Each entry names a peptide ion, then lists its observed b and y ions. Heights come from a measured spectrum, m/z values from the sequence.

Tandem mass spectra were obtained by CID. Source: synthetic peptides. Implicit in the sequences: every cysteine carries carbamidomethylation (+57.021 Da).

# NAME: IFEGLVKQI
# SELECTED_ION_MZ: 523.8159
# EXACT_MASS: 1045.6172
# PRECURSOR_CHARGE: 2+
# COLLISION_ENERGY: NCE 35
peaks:
pk 244.166 2 "y4^2"
pk 260.160 24 "y2"
pk 261.160 42 "b2"
pk 329.218 1 "y6^2"
pk 388.255 38 "y3"
pk 390.202 14 "b3"
pk 393.740 3 "y7^2"
pk 394.239 3 "b7^2"
pk 447.224 7 "b4"
pk 458.269 100 "b8^2"
pk 467.274 5 "y8^2"
pk 487.324 37 "y4"
pk 560.308 21 "b5"
pk 600.408 8 "y5"
pk 657.429 40 "y6"
pk 659.376 49 "b6"
pk 786.472 72 "y7"
pk 787.471 75 "b7"
pk 915.530 47 "b8"
pk 933.540 9 "y8"

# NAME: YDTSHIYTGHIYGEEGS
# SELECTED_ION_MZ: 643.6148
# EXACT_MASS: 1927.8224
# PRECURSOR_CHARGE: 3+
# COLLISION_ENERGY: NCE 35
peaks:
pk 279.098 2 "b2"
pk 292.114 2 "y3"
pk 359.164 1 "b6^2"
pk 380.145 1 "b3"
pk 421.157 1 "y4"
pk 440.695 1 "b7^2"
pk 446.196 1 "y8^2"
pk 467.177 1 "b4"
pk 478.178 1 "y5"
pk 491.219 1 "b8^2"
pk 525.230 1 "y10^2"
pk 588.259 5 "b10^2"
pk 604.236 1 "b5"
pk 606.762 1 "y11^2"
pk 644.801 1 "b11^2"
pk 663.304 1 "y12^2"
pk 717.320 2 "b6"
pk 726.333 11 "b12^2"
pk 731.833 1 "y13^2"
pk 754.844 4 "b13^2"
pk 775.350 1 "y14^2"
pk 819.365 53 "b14^2"
pk 825.873 3 "y15^2"
pk 880.384 1 "b7"
pk 883.886 100 "b15^2"
pk 891.384 1 "y8"
pk 912.397 64 "b16^2"
pk 948.406 1 "y9"
pk 981.431 1 "b8"
pk 1038.453 1 "b9"
pk 1049.453 1 "y10"
pk 1175.512 1 "b10"
pk 1212.517 1 "y11"
pk 1288.596 1 "b11"
pk 1325.601 1 "y12"

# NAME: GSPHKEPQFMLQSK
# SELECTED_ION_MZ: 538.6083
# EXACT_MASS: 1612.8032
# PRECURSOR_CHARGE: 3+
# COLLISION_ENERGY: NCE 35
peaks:
pk 147.113 1 "y1"
pk 190.090 1 "b4^2"
pk 234.145 11 "y2"
pk 238.147 3 "y4^2"
pk 242.114 7 "b3"
pk 254.137 4 "b5^2"
pk 318.659 2 "b6^2"
pk 362.203 9 "y3"
pk 367.185 14 "b7^2"
pk 377.202 13 "y6^2"
pk 379.172 11 "b4"
pk 431.214 26 "b8^2"
pk 441.231 13 "y7^2"
pk 475.287 44 "y4"
pk 489.758 95 "y8^2"
pk 504.749 12 "b9^2"
pk 507.267 39 "b5"
pk 554.279 6 "y9^2"
pk 570.269 8 "b10^2"
pk 606.328 49 "y5"
pk 618.326 80 "y10^2"
pk 626.811 13 "b11^2"
pk 636.310 16 "b6"
pk 686.856 100 "y11^2"
pk 733.363 11 "b7"
pk 734.356 26 "b13^2"
pk 735.382 66 "y12^2"
pk 753.396 75 "y6"
pk 861.421 3 "b8"
pk 881.455 6 "y7"
pk 978.508 9 "y8"
pk 1008.490 1 "b9"
pk 1107.550 1 "y9"
pk 1139.530 1 "b10"
pk 1252.614 1 "b11"

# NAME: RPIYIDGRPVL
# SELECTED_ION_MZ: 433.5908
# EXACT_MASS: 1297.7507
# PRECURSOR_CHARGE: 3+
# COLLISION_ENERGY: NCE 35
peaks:
pk 132.102 8 "y1"
pk 184.126 1 "b3^2"
pk 231.170 1 "y2"
pk 254.161 22 "b2"
pk 265.658 5 "b4^2"
pk 271.176 1 "y5^2"
pk 322.200 47 "b5^2"
pk 328.223 7 "y3"
pk 328.690 40 "y6^2"
pk 367.245 20 "b3"
pk 379.713 58 "b6^2"
pk 385.232 42 "y7^2"
pk 408.224 3 "b7^2"
pk 466.764 4 "y8^2"
pk 484.324 2 "y4"
pk 486.275 15 "b8^2"
pk 523.306 24 "y9^2"
pk 530.309 100 "b4"
pk 534.801 2 "b9^2"
pk 541.346 42 "y5"
pk 584.335 69 "b10^2"
pk 643.393 18 "b5"
pk 656.373 85 "y6"
pk 758.420 1 "b6"
pk 769.457 7 "y7"
pk 932.520 1 "y8"

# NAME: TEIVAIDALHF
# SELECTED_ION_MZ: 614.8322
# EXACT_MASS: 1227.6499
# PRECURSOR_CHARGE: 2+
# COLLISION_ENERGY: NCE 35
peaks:
pk 166.086 1 "y1"
pk 231.098 47 "b2"
pk 301.650 1 "y5^2"
pk 303.145 18 "y2"
pk 344.182 52 "b3"
pk 358.192 1 "y6^2"
pk 393.711 1 "y7^2"
pk 416.229 9 "y3"
pk 443.245 34 "y8^2"
pk 443.250 34 "b4"
pk 487.266 19 "y4"
pk 499.787 14 "y9^2"
pk 514.287 37 "b5"
pk 532.293 85 "b10^2"
pk 564.308 1 "y10^2"
pk 602.293 56 "y5"
pk 627.371 20 "b6"
pk 715.377 67 "y6"
pk 742.398 11 "b7"
pk 786.414 100 "y7"
pk 813.435 7 "b8"
pk 885.483 72 "y8"
pk 926.519 15 "b9"
pk 998.567 52 "y9"
pk 1063.578 10 "b10"
pk 1127.609 1 "y10"

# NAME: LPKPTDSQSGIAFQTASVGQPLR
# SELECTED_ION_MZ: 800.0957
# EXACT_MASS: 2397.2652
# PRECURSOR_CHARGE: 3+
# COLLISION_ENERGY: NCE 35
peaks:
pk 257.161 1 "y4^2"
pk 288.203 1 "y2"
pk 326.687 1 "b6^2"
pk 335.206 1 "y6^2"
pk 339.239 2 "b3"
pk 370.203 2 "b7^2"
pk 378.722 1 "y7^2"
pk 385.256 50 "y3"
pk 414.240 2 "y8^2"
pk 434.232 1 "b8^2"
pk 436.292 1 "b4"
pk 464.764 1 "y9^2"
pk 506.259 2 "b10^2"
pk 513.314 34 "y4"
pk 537.340 2 "b5"
pk 562.801 4 "b11^2"
pk 570.336 100 "y5"
pk 598.320 9 "b12^2"
pk 602.328 4 "y11^2"
pk 637.846 3 "y12^2"
pk 652.366 7 "b6"
pk 669.404 26 "y6"
pk 671.854 11 "b13^2"
pk 694.388 3 "y13^2"
pk 722.899 2 "y14^2"
pk 735.883 19 "b14^2"
pk 739.398 7 "b7"
pk 756.436 61 "y7"
pk 766.415 6 "y15^2"
pk 786.407 19 "b15^2"
pk 821.925 23 "b16^2"
pk 827.473 38 "y8"
pk 830.444 3 "y16^2"
pk 865.441 15 "b17^2"
pk 867.457 4 "b8"
pk 873.960 5 "y17^2"
pk 914.976 28 "b18^2"
pk 928.521 31 "y9"
pk 931.474 3 "y18^2"
pk 943.486 32 "b19^2"
pk 954.489 3 "b9"
pk 981.998 4 "y19^2"
pk 1007.516 75 "b20^2"
pk 1011.511 9 "b10"
pk 1030.524 7 "y20^2"
pk 1056.580 13 "y10"
pk 1094.572 1 "y21^2"
pk 1112.584 13 "b22^2"
pk 1124.595 7 "b11"
pk 1195.632 8 "b12"
pk 1203.648 11 "y11"
pk 1274.685 7 "y12"
pk 1342.700 4 "b13"
pk 1387.769 1 "y13"
pk 1444.791 1 "y14"
pk 1470.759 2 "b14"
pk 1571.806 1 "b15"
pk 1642.844 1 "b16"

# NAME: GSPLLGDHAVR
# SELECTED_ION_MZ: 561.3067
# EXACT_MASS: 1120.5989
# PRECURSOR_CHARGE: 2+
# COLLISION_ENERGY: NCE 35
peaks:
pk 175.119 2 "y1"
pk 242.114 1 "b3"
pk 274.187 2 "y2"
pk 299.159 1 "y5^2"
pk 345.224 2 "y3"
pk 355.198 6 "b4"
pk 384.212 4 "y7^2"
pk 389.198 1 "b8^2"
pk 424.717 1 "b9^2"
pk 468.282 12 "b5"
pk 482.283 9 "y4"
pk 489.280 100 "y9^2"
pk 525.303 2 "b6"
pk 532.796 2 "y10^2"
pk 597.310 5 "y5"
pk 640.330 1 "b7"
pk 654.332 43 "y6"
pk 767.416 19 "y7"
pk 777.389 2 "b8"
pk 848.426 2 "b9"
pk 880.500 5 "y8"
pk 947.495 4 "b10"
pk 977.553 2 "y9"
pk 1064.585 1 "y10"

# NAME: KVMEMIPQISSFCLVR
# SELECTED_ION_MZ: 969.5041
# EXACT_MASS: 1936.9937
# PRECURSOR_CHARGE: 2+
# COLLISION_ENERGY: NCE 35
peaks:
pk 274.187 1 "y2"
pk 359.211 1 "b3"
pk 387.271 1 "y3"
pk 479.248 1 "b8^2"
pk 488.254 1 "b4"
pk 491.263 1 "y8^2"
pk 547.302 1 "y4"
pk 555.292 1 "y9^2"
pk 579.307 1 "b10^2"
pk 603.819 1 "y10^2"
pk 619.294 3 "b5"
pk 660.361 1 "y11^2"
pk 694.370 3 "y5"
pk 696.357 1 "b12^2"
pk 732.378 32 "b6"
pk 776.372 1 "b13^2"
pk 781.403 5 "y6"
pk 790.402 1 "y13^2"
pk 829.431 4 "b7"
pk 855.922 1 "y14^2"
pk 868.435 9 "y7"
pk 882.448 1 "b15^2"
pk 905.457 3 "y15^2"
pk 957.490 1 "b8"
pk 981.519 2 "y8"
pk 1070.574 5 "b9"
pk 1109.577 2 "y9"
pk 1157.606 1 "b10"
pk 1206.630 100 "y10"
pk 1244.638 1 "b11"
pk 1319.714 8 "y11"
pk 1391.706 1 "b12"
pk 1450.755 4 "y12"
pk 1551.737 1 "b13"
pk 1579.797 2 "y13"
pk 1664.821 1 "b14"
pk 1710.838 1 "y14"
pk 1763.889 2 "b15"
pk 1809.906 1 "y15"

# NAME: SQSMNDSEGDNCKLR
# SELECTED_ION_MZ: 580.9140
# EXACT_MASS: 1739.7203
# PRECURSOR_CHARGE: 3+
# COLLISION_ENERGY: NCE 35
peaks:
pk 175.119 1 "y1"
pk 216.098 7 "b2"
pk 288.203 1 "y2"
pk 288.668 1 "y4^2"
pk 303.130 1 "b3"
pk 345.689 1 "y5^2"
pk 403.203 1 "y6^2"
pk 416.298 1 "y3"
pk 431.714 1 "y7^2"
pk 434.170 1 "b4"
pk 496.235 1 "y8^2"
pk 539.751 2 "y9^2"
pk 548.213 1 "b5"
pk 576.329 1 "y4"
pk 597.264 1 "y10^2"
pk 654.286 7 "y11^2"
pk 663.240 1 "b6"
pk 690.372 1 "y5"
pk 719.806 17 "y12^2"
pk 727.270 1 "b13^2"
pk 750.272 1 "b7"
pk 763.322 100 "y13^2"
pk 805.398 1 "y6"
pk 827.351 1 "y14^2"
pk 862.420 1 "y7"
pk 879.315 1 "b8"
pk 936.336 1 "b9"
pk 991.463 1 "y8"
pk 1051.363 1 "b10"
pk 1078.495 1 "y9"
pk 1307.564 1 "y11"

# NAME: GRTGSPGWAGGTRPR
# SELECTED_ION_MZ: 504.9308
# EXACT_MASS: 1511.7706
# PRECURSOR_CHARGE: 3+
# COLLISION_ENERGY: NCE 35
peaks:
pk 158.092 3 "b3^2"
pk 175.119 10 "y1"
pk 214.130 9 "b2"
pk 230.119 2 "b5^2"
pk 265.164 2 "y4^2"
pk 272.172 22 "y2"
pk 278.646 3 "b6^2"
pk 293.675 3 "y5^2"
pk 307.156 4 "b7^2"
pk 315.178 4 "b3"
pk 322.185 16 "y6^2"
pk 357.704 30 "y7^2"
pk 372.199 8 "b4"
pk 400.196 24 "b8^2"
pk 428.273 9 "y3"
pk 435.714 20 "b9^2"
pk 450.744 21 "y8^2"
pk 459.231 29 "b5"
pk 464.225 11 "b10^2"
pk 479.254 19 "y9^2"
pk 492.736 80 "b11^2"
pk 527.781 61 "y10^2"
pk 529.320 9 "y4"
pk 543.260 3 "b12^2"
pk 556.284 2 "b6"
pk 571.297 12 "y11^2"
pk 586.342 15 "y5"
pk 599.807 41 "y12^2"
pk 613.305 80 "b7"
pk 621.310 57 "b13^2"
pk 643.363 59 "y6"
pk 650.331 100 "y13^2"
pk 669.837 28 "b14^2"
pk 714.401 30 "y7"
pk 728.382 2 "y14^2"
pk 799.385 32 "b8"
pk 870.422 10 "b9"
pk 900.480 1 "y8"
pk 927.443 3 "b10"
pk 957.501 1 "y9"
pk 984.465 1 "b11"
pk 1054.554 1 "y10"
pk 1085.512 1 "b12"

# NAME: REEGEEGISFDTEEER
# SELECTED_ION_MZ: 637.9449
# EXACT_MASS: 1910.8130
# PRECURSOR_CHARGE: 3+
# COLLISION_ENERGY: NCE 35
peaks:
pk 208.100 1 "b3^2"
pk 217.106 1 "y3^2"
pk 286.151 3 "b2"
pk 301.132 1 "b5^2"
pk 304.162 12 "y2"
pk 332.151 1 "y5^2"
pk 394.164 13 "b7^2"
pk 415.194 5 "b3"
pk 433.204 23 "y3"
pk 450.707 60 "b8^2"
pk 463.199 22 "y7^2"
pk 494.223 88 "b9^2"
pk 506.715 63 "y8^2"
pk 562.247 33 "y4"
pk 563.257 18 "y9^2"
pk 567.757 30 "b10^2"
pk 591.767 7 "y10^2"
pk 601.258 12 "b5"
pk 625.270 100 "b11^2"
pk 663.294 32 "y5"
pk 675.794 45 "b12^2"
pk 730.300 21 "b6"
pk 740.315 42 "b13^2"
pk 749.321 3 "y13^2"
pk 778.321 80 "y6"
pk 787.322 54 "b7"
pk 804.837 26 "b14^2"
pk 813.842 3 "y14^2"
pk 869.358 42 "b15^2"
pk 878.363 1 "y15^2"
pk 900.406 57 "b8"
pk 925.390 42 "y7"
pk 987.438 21 "b9"
pk 1012.422 74 "y8"
pk 1125.506 1 "y9"
pk 1134.506 2 "b10"
pk 1182.527 1 "y10"
pk 1249.533 1 "b11"

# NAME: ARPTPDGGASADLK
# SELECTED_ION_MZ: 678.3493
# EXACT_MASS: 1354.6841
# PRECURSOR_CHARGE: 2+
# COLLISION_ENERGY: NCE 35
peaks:
pk 228.146 6 "b2"
pk 260.197 27 "y2"
pk 331.179 1 "y7^2"
pk 348.177 1 "b7^2"
pk 375.224 4 "y3"
pk 376.688 1 "b8^2"
pk 412.206 1 "b9^2"
pk 417.204 1 "y9^2"
pk 426.246 4 "b4"
pk 446.261 4 "y4"
pk 455.723 2 "b10^2"
pk 491.241 1 "b11^2"
pk 516.254 1 "y11^2"
pk 533.293 4 "y5"
pk 548.755 4 "b12^2"
pk 564.780 3 "y12^2"
pk 604.330 2 "y6"
pk 605.297 3 "b13^2"
pk 638.326 48 "b6"
pk 642.831 2 "y13^2"
pk 661.352 3 "y7"
pk 695.347 2 "b7"
pk 718.373 36 "y8"
pk 752.369 2 "b8"
pk 823.406 6 "b9"
pk 833.400 1 "y9"
pk 910.438 3 "b10"
pk 930.453 10 "y10"
pk 981.475 6 "b11"
pk 1031.500 1 "y11"
pk 1096.502 100 "b12"
pk 1128.553 20 "y12"
pk 1209.586 23 "b13"
pk 1284.654 1 "y13"

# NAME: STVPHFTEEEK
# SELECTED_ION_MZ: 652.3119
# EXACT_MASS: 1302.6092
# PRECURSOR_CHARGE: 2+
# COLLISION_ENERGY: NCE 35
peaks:
pk 189.087 1 "b2"
pk 261.637 1 "b5^2"
pk 276.155 4 "y2"
pk 288.155 1 "b3"
pk 385.208 1 "b4"
pk 405.198 2 "y3"
pk 450.217 1 "b8^2"
pk 460.211 12 "y7^2"
pk 508.738 100 "y8^2"
pk 522.267 1 "b5"
pk 534.241 1 "y4"
pk 558.272 12 "y9^2"
pk 579.259 1 "b10^2"
pk 608.796 1 "y10^2"
pk 635.288 6 "y5"
pk 669.336 1 "b6"
pk 770.383 1 "b7"
pk 782.357 13 "y6"
pk 899.426 2 "b8"
pk 919.416 6 "y7"
pk 1016.468 58 "y8"
pk 1028.468 8 "b9"
pk 1115.537 2 "y9"
pk 1157.511 3 "b10"
pk 1216.584 1 "y10"

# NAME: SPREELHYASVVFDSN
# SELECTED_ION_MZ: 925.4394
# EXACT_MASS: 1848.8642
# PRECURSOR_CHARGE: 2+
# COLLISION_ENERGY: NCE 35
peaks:
pk 335.120 1 "y3"
pk 470.236 2 "b4"
pk 482.188 10 "y4"
pk 506.746 7 "b8^2"
pk 542.265 13 "b9^2"
pk 581.257 14 "y5"
pk 585.781 17 "b10^2"
pk 599.278 9 "b5"
pk 626.304 39 "y11^2"
pk 635.315 13 "b11^2"
pk 680.325 13 "y6"
pk 684.849 47 "b12^2"
pk 712.362 21 "b6"
pk 755.346 4 "y13^2"
pk 758.383 33 "b13^2"
pk 767.357 9 "y7"
pk 815.897 100 "b14^2"
pk 833.397 14 "y14^2"
pk 838.394 15 "y8"
pk 849.421 33 "b7"
pk 859.413 66 "b15^2"
pk 881.923 21 "y15^2"